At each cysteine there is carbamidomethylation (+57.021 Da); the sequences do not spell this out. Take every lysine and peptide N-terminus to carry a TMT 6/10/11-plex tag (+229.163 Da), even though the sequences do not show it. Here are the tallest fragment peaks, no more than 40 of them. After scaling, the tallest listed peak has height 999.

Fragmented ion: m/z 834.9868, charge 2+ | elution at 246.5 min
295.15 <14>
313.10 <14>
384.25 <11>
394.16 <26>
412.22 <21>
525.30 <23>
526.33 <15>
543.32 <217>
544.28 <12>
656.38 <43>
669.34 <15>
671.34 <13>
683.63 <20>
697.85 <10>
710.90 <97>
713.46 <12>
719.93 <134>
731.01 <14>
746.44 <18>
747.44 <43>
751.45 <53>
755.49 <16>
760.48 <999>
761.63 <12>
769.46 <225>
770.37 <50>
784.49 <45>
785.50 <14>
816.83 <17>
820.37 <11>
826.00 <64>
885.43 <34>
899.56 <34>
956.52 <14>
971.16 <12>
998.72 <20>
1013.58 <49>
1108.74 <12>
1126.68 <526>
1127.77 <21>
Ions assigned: y5-H2O (525.30), y5 (543.32), y5 isotope (544.28), y6 (656.38), b5 (784.49), b5 isotope (785.50), prec-H2O(2+) (826.00), y9 (885.43), b6 (899.56), b7 (956.52), b8 (1013.58), b9 (1126.68), b9 isotope (1127.77)
Ranking:
1. LTNILDGGLPNTVL, probability 90%
Modified residues: only the fixed ones; Mass error: -4.2 ppm; Cleavages seen: 5 of 13; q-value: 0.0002; From protein: Peroxisomal acyl-coenzyme A oxidase 2 (Acox2, P97562); Specificity: one end was not made by the enzyme; Order not fixed by the main ion series: L1-L5, P10-L14

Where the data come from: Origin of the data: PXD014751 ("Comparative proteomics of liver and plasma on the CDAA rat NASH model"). Taxon: Rattus norvegicus. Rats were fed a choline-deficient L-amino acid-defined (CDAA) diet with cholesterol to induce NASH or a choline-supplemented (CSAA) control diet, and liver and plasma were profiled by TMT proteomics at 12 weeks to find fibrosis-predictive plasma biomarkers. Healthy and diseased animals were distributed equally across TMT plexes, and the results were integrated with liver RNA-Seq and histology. Proteolysis: trypsin. The instrument was Orbitrap Fusion Lumos, and the fragmentation method was CID. Fragment masses are of low resolution, good to about 0.5 m/z.